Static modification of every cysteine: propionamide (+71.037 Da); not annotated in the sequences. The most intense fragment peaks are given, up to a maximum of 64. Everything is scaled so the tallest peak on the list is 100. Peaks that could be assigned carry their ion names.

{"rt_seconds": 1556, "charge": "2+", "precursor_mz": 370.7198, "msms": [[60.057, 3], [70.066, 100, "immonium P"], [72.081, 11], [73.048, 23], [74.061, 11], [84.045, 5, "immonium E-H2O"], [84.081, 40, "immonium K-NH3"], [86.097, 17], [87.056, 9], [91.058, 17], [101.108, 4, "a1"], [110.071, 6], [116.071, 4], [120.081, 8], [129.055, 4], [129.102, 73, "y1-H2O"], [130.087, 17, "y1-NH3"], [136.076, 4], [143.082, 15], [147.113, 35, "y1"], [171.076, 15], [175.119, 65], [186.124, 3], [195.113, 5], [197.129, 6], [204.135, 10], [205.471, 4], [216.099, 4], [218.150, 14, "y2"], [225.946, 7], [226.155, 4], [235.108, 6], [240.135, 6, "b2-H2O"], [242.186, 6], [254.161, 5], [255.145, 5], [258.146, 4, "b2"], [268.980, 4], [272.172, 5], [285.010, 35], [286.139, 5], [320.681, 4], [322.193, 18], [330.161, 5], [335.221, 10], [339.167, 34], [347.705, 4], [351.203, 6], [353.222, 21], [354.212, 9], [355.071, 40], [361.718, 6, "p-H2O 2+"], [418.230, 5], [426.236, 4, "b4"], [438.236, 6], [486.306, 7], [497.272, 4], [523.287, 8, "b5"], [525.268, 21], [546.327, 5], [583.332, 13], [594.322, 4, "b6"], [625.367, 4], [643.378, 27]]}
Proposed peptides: {"KEAPPAK": "45%"}

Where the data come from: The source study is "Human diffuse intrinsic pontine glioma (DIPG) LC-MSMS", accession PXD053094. Taxon: Homo sapiens. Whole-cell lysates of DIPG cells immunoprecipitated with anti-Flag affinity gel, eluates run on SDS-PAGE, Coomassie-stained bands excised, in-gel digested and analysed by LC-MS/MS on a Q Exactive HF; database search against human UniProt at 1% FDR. Cleaved with trypsin. The instrument was Q Exactive HF, and the fragmentation method was HCD.